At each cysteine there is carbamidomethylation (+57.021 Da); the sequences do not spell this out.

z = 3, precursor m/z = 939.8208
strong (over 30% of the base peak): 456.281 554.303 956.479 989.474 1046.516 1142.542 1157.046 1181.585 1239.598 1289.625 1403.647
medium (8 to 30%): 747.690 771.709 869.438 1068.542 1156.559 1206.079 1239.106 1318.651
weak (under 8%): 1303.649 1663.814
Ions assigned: 554.303: y4; 869.438: y7 +SLD; 956.479: y8 +S; 1142.542: y10 +GE; 1289.625: y11 +F; 1403.647: y12 +N; 1663.814: y14 +FL; 1068.542: y18++; 1181.585: y20++ +PE; 1239.106: y21++ +D; 456.281: b4; 1239.598: y21++ iso1
Peptide matches:
#1 VLKDPEPIVYFLNFGESSLDHELR [moderate]
#2 VLKDPEPLVYFLNFGESSLDHELR [very low]
Mass alone cannot separate the I and L versions.
Measured neutral mass: 2816.441 Da

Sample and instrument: Sample source (organism): Pseudomonas putida KT2440. Experimental condition: strain: PaW85 (KT2440 isogenic); material: whole cells; genotype: wild type; medium: M9 glucose + casamino acids; time: mid-log phase. The protease used was trypsin. What were the spectra measured on? LTQ Orbitrap XL.